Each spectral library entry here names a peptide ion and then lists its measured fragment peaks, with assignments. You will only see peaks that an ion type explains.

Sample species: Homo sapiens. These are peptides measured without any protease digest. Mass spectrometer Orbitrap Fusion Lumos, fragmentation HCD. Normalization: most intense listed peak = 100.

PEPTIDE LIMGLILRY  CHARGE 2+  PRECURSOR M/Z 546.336
* {136.076, 2} "Y immonium"
* {182.081, 4} "y1"
* {189.069, 2} "internal MG"
* {199.180, 50} "a2"
* {227.175, 20} "b2"
* {284.197, 1} "internal GLI"
* {302.153, 4} "internal IMG"
* {338.182, 2} "y2"
* {387.243, 2} "a4"
* {415.237, 4} "b4"
* {451.266, 7} "y3"
* {528.322, 2} "b5"
* {564.350, 10} "y4"
* {677.435, 6} "y5"
* {734.456, 39} "y6"
* {865.496, 100} "y7"
* {978.581, 7} "y8"
Est. probability: 0.99